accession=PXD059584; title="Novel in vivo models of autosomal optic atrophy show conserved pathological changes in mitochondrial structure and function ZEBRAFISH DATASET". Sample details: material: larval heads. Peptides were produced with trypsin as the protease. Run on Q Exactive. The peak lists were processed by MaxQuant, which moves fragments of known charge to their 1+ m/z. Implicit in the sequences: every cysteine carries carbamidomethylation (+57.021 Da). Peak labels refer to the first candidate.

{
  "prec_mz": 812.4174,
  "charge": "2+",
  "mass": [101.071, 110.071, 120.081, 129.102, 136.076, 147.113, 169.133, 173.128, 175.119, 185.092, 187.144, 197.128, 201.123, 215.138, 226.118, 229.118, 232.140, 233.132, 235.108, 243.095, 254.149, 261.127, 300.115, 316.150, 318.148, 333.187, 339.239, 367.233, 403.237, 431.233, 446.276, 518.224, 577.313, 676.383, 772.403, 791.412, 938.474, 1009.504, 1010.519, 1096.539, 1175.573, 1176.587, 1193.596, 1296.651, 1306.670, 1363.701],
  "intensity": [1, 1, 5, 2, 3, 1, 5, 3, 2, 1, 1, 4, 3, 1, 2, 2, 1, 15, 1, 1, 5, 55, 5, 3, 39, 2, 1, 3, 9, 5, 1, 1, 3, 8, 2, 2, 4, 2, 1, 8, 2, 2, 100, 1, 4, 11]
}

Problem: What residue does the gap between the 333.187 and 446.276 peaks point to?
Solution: The gap equals 113.089 and corresponds to leucine or isoleucine (L/I), which has a residue mass of 113.084.

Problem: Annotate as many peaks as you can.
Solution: 120.081 (Imm-F) | 175.119 (y(1)) | 185.092 (internal PS) | 187.144 (internal LT-28) | 197.128 (b(2)-64) | 215.138 (internal LT) | 232.140 (y(2)) | 233.132 (a(2)) | 254.149 (b(3)-64) | 261.127 (b(2)) | 318.148 (b(3)) | 333.187 (y(3)) | 367.233 (b(4)-64) | 403.237 (a(4)) | 431.233 (b(4)) | 446.276 (y(4)) | 518.224 (internal PSAFD) | 577.313 (y(5)) | 676.383 (y(6)) | 791.412 (y(7)) | 938.474 (y(8)) | 1009.504 (y(9)) | 1096.539 (y(10)) | 1175.573 (y(11)-18) | 1193.596 (y(11)) | 1306.670 (y(12)) | 1363.701 (y(13))

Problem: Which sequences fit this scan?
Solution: M[+15.9949]LGLPSAFDVMLTGR
Match confidence: 0.99

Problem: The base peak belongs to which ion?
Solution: Peak at m/z 1193.596, assigned y(11): the last 11 residues (PSAFDVMLTGR), charge 1+.